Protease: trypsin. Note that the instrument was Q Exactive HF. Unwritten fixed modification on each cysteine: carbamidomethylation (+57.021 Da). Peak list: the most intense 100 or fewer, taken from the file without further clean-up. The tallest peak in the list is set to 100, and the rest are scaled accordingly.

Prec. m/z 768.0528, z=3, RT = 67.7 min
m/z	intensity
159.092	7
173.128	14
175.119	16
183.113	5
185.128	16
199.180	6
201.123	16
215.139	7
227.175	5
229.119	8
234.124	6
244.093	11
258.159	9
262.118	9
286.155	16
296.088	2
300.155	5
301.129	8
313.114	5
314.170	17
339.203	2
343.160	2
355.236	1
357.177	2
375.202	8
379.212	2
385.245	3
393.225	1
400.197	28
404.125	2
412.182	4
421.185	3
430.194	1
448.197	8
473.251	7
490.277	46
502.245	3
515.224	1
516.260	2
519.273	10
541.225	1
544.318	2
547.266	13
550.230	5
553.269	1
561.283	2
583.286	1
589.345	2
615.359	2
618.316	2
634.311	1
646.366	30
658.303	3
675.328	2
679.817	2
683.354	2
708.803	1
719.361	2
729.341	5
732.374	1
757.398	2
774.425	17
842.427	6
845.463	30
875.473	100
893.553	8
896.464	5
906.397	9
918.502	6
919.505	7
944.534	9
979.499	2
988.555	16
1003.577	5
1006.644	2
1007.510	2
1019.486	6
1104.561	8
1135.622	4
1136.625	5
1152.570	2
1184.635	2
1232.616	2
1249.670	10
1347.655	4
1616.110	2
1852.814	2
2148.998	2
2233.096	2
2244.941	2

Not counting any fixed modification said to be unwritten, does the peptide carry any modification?
No reportable modification.

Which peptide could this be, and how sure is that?
LAEVSNDIIDQCVAQGVPFAR
Confidence: 0.99

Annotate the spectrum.
* 490.277 = y4+
* 646.366 = y6+
* 845.463 = y8+
* 314.170 = b3+
* 774.425 = y7+
* 175.119 = y1+
* 185.128 = b2+
* 944.534 = y9+
* 1104.561 = y10+
* 473.251 = y4-NH3+
* 842.427 = b8+
* 729.341 = b7+
* 300.155 = int(AEV)
* 1347.655 = y12+
* 757.398 = y7-NH3+
* 357.177 = int(IDQ)
* 1232.616 = y11+
* 343.160 = int(NDI)
* 589.345 = y5+
* 404.125 = int(DQC)
* 393.225 = y3+
* 430.194 = int(EVSN)

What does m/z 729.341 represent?
Identity of m/z 729.341: b7+ - the first 7 residues (LAEVSND), charge 1+.

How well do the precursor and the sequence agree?
Since the calculated m/z is 768.0547, the error works out to -2.5 ppm.